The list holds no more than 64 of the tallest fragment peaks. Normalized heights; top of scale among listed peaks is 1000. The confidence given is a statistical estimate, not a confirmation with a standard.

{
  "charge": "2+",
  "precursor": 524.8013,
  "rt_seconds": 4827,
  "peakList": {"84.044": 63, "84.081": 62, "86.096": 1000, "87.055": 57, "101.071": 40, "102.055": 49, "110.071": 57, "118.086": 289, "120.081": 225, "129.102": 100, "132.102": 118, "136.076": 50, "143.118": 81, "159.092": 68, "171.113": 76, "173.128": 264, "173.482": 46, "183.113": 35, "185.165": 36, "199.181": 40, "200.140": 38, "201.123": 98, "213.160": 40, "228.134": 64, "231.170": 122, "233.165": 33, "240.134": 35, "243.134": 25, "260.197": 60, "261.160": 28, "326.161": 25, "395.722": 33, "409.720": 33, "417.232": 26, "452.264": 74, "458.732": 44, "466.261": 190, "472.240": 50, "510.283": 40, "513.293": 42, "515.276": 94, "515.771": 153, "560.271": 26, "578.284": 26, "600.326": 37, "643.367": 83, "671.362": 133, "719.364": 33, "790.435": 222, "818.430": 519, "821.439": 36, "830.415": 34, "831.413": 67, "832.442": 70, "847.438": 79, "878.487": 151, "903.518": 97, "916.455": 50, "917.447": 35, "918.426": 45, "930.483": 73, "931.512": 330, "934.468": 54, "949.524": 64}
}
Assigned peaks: 118.09 (y1 +V), 231.17 (y2 +L), 878.49 (y7), 949.52 (y8 +A), 171.11 (b2 +VA), 513.29 (b4 +WR), 600.33 (b5 +S), 671.36 (b6 +A), 818.43 (b7 +F), 409.72 (b7²⁺), 931.51 (b8 +L), 466.26 (b8²⁺), 213.16 (y2-H2O), 143.12 (a2), 643.37 (a6), 790.44 (a7), 903.52 (a8), 233.17 (int FL-CO), 261.16 (int FL), 86.10 (L/I immonium), 120.08 (F immonium), 159.09 (W immonium)
Leading candidate: VAWRSAFLV
Assignment confidence: 99%
Close rivals: none in contention
Modifications: none
Formula: C51H77N13O11
Monoisotopic mass: 1047.5866 Da
Mass error: +1.4 ppm
Share of listed intensity explained: 61%
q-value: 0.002
Protein's organism: Homo sapiens
Observed mass: 1047.588 Da

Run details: The sample is from Homo sapiens. The sample: run type: fraction series; strain: SK-N-MC expressing HLA-A*02:01; material: cells; health: Ewing sarcoma; treatment: interferon gamma; dose: 100 IU/mL; time: 24 h; extract: HLA class I peptides (bb7.2 immunoprecipitation); fraction: 2. Digestion protocol: none (no protease). Setup: Orbitrap Fusion, HCD.